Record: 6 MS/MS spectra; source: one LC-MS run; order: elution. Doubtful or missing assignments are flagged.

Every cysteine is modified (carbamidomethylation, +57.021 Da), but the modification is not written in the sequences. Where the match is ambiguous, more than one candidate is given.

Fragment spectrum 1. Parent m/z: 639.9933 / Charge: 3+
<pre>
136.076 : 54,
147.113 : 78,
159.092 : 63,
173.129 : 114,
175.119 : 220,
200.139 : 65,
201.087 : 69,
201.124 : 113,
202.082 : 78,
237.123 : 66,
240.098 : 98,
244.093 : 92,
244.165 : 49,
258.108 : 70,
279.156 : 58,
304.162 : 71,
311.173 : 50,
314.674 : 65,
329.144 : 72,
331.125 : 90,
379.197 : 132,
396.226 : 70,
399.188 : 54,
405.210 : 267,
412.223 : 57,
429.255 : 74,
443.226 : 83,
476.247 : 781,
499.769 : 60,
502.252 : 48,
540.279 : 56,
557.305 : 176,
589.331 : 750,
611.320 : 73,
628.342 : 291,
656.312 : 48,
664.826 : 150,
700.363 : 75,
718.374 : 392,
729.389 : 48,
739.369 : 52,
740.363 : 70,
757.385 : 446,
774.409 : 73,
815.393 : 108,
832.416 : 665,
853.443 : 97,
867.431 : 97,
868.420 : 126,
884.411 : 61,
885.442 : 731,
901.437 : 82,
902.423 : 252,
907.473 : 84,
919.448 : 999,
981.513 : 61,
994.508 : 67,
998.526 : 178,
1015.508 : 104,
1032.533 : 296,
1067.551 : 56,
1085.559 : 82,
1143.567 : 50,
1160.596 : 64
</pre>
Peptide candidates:
#1 KATQQAEQLSNELATER selected as M+1, probability 90%
Explained peaks:
919.448,y8+
476.247,y4+
589.331,y5+
885.442,b8+
832.416,y7+
757.385,b7+
718.374,y6+
1032.533,y9+
628.342,b6+
405.210,y3+
902.423,y8-NH3+
175.119,y1+
998.526,b9+
557.305,b5+
664.826,b12++
379.197,b7++
868.420,b8-NH3+
173.129,int(LS-CO)
201.124,int(LS)
815.393,y7-NH3+
1015.508,y9-NH3+
240.098,int(EQ-H2O)
867.431,b8-H2O+
244.093,int(NE)
331.125,int(SNE)
443.226,b8++
901.437,y8-H2O+
1085.559,b10+
202.082,int(SN)
700.363,y6-H2O+
611.320,b6-NH3+
329.144,int(QAE)
304.162,y2+
740.363,b7-NH3+
258.108,int(EQ)
201.087,int(AE)
200.139,b2+
314.674,b6++
1160.596,y10+
499.769,b9++
279.156,b5++
412.223,b4-NH3+
1067.551,b10-H2O+
540.279,b5-NH3+
739.369,b7-H2O+
1143.567,y10-NH3+
656.312,b12-NH3++
729.389,a7+

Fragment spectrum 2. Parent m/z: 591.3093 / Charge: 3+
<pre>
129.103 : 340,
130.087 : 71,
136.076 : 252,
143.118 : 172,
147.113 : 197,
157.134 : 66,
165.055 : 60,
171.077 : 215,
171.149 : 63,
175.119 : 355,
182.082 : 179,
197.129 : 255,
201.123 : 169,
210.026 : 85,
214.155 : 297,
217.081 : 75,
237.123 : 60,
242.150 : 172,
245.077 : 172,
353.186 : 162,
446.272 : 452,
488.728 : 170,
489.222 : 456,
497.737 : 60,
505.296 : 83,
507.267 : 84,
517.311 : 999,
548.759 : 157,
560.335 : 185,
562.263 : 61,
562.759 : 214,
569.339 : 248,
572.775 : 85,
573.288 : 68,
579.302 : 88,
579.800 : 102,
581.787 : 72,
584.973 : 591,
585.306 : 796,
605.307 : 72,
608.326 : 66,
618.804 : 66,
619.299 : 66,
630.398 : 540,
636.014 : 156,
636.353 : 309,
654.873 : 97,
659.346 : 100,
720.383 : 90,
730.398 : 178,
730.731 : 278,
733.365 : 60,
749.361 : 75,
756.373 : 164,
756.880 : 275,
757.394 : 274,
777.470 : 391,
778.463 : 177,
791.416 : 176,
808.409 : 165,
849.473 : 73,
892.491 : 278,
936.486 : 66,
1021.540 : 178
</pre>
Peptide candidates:
#1 QLQKDHEDFLASLAR selected as M+1, probability 90%
Explained peaks:
517.311,y5+
585.306,precursor-NH3+++
584.973,precursor-H2O+++
630.398,y6+
489.222,b8-NH3++
446.272,y4+
777.470,y7+
175.119,y1+
214.155,a2+
892.491,y8+
756.880,y13-NH3++
562.759,b9-NH3++
1021.540,y9+
245.077,int(ED)
242.150,b2+
488.728,b8-H2O++
201.123,int(SL)
756.373,y13-H2O++
353.186,b3-NH3+
579.800,y10++
217.081,int(ED-CO)
619.299,b10-NH3++
618.804,b10-H2O++
562.263,b9-H2O++
497.737,b8++
733.365,b6-NH3+

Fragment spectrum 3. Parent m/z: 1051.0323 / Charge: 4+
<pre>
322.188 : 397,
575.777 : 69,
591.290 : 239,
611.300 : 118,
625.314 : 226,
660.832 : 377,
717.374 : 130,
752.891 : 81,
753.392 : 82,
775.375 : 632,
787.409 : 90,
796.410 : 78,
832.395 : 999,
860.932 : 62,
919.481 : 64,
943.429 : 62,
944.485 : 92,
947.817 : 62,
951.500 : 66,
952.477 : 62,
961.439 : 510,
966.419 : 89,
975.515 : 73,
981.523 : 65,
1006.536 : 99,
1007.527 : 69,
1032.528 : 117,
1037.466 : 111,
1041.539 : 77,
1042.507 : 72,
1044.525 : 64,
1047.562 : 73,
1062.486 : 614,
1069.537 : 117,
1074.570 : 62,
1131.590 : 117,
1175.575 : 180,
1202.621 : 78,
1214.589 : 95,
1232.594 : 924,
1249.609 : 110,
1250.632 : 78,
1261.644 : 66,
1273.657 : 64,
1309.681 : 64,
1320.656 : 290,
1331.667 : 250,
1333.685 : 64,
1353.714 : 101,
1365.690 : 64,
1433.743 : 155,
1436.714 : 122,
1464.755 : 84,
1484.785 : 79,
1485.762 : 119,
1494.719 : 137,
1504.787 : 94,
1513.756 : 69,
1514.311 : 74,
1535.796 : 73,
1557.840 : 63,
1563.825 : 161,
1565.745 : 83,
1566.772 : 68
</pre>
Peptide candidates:
#1 IAVPRNPEENEAIASFVKKYNTYAYVGLTEGPSPGDFR selected as M+1, probability 90%
Explained peaks:
832.395,y8+
1232.594,y12+
775.375,y7+
1062.486,y10+
961.439,y9+
322.188,y2+
660.832,b12++
1320.656,b12+
1331.667,y13+
591.290,y5+
625.314,b11++
1175.575,y11+
1433.743,b13+
1494.719,y14+
717.374,b13++
1249.609,b11+
1353.714,b24++
1006.536,b9+
1214.589,y12-H2O+
1504.787,b14+
787.409,b15-H2O++
1565.745,y15+
753.392,b14++ isotope
752.891,b14++
1484.785,b26++
796.410,b15++
1047.562,b19++
1309.681,b23-NH3++
919.481,b17++
860.932,b16-H2O++
943.429,y9-H2O+

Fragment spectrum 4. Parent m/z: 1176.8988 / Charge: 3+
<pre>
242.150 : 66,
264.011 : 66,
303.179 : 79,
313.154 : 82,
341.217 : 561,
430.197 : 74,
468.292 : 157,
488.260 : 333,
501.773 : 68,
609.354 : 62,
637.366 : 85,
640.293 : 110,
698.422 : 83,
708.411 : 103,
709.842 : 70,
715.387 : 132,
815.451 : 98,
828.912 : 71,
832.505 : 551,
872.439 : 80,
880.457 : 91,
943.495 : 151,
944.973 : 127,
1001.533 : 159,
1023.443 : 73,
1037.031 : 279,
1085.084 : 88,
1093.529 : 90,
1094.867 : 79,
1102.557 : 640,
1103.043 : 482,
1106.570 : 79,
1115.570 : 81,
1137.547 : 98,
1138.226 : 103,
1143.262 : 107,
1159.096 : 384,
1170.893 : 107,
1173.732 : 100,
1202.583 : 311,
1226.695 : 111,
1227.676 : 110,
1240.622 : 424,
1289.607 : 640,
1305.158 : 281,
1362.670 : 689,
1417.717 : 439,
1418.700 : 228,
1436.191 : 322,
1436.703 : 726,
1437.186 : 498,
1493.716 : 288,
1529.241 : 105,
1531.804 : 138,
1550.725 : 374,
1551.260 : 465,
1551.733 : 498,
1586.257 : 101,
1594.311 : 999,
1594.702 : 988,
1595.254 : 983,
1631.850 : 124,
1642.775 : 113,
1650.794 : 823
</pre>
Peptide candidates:
#1 VQLSN[Deamidated]DFDEYIMAIEQTIKSGSDEVQVGQQR, probability 35%
#2 VQ[Deamidated]LSNDFDEYIMAIEQTIKSGSDEVQVGQQR, probability 35%
#3 VQLSNDFDEYIMAIEQTIKSGSDEVQVGQQR selected as M+1, probability 30%
Explained peaks under the best match:
1436.703,y25++ isotope
1362.670,y24++
1102.557,y20++
1289.607,y12+
341.217,b3+
1417.717,y13+
1240.622,y22++
1159.096,y21++
488.260,y4+
1436.191,y25++
1202.583,y11+
1493.716,y26++
1305.158,y23++
1037.031,y19++
1001.533,y18++
943.495,y8+
715.387,y6+
944.973,y17++
1631.850,y15+
1642.775,y29-NH3++
640.293,b6-H2O+
1170.893,precursor-H2O+++
880.457,y16++
1093.529,y20-H2O++
303.179,y2+
242.150,int(QL)

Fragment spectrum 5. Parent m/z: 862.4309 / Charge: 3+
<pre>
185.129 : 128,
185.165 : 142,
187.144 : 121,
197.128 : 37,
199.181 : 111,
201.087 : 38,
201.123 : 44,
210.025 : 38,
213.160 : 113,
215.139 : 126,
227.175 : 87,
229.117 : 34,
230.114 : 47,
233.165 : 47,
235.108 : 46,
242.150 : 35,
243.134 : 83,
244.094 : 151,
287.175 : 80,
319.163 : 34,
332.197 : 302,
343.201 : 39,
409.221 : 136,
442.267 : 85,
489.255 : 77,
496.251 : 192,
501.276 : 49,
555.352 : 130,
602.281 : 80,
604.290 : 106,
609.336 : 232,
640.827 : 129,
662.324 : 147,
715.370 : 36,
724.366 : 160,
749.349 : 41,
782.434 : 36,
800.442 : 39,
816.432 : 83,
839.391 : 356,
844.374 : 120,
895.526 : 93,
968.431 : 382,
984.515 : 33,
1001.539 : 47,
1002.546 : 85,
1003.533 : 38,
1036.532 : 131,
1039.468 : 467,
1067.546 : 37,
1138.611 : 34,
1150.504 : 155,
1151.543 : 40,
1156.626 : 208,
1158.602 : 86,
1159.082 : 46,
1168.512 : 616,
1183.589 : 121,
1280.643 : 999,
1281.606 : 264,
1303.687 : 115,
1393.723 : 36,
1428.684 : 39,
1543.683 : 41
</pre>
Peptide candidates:
#1 VLTQIGTSIQDFIEAEDDLSSFR selected as M+1, probability 90%
Explained peaks:
1168.512,y10+
1039.468,y9+
968.431,y8+
839.391,y7+
1281.606,y11+
609.336,y5+
1156.626,b11+
496.251,y4+
724.366,y6+
1150.504,y10-H2O+
244.094,int(QD)
185.165,a2+
409.221,y3+
555.352,b5+
215.139,int(LT)
187.144,int(LT-CO)
1303.687,b12+
213.160,b2+
895.526,b9-H2O+
442.267,b4+
243.134,int(IE)
230.114,int(TQ)
235.108,int(SF)
201.123,int(SI)
1543.683,y13+
800.442,b8+
1428.684,y12+
201.087,int(EA)
197.128,int(LT-H2O)
782.434,b8-H2O+
242.150,int(QI)
229.117,int(DL)
1138.611,b11-H2O+

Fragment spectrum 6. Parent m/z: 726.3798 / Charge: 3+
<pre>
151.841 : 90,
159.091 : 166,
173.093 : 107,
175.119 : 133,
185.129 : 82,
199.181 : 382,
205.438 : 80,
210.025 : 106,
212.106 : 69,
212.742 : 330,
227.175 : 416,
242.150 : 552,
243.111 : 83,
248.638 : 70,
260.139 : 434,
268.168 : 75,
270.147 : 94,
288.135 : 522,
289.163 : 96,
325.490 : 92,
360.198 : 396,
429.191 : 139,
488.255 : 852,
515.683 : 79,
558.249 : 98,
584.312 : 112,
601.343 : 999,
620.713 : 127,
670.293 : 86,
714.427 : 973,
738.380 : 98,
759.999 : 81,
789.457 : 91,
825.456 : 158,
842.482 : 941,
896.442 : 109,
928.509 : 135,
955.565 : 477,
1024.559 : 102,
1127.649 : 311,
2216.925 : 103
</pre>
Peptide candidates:
#1 TWWNQFSVTALQLLQANR selected as M+1, probability 55%
#2 TWWN[Deamidated]QFSVTALQLLQANR, probability 20%
#3 TWWNQ[Deamidated]FSVTALQLLQANR, probability 10%
Explained peaks under the best match:
601.343,y5+
714.427,y6+
842.482,y7+
488.255,y4+
242.150,int(LQ)
288.135,b2+
955.565,y8+
260.139,a2+
227.175,int(LL)
360.198,y3+
199.181,int(LL-CO)
1127.649,y10+
159.091,Imm-W
825.456,y7-NH3+
175.119,y1+
584.312,y5-NH3+
173.093,int(TA)
289.163,y2+
243.111,int(NQ)
185.129,int(AL)

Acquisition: Sample from Homo sapiens. The sample: material: lung tissue; clinical group: adjacent non-malignant lung tissue; method: nanoLC-MS/MS, Q Exactive Plus, data-dependent, label-free. The proteins were cleaved with trypsin. Peptide fragmentation: HCD.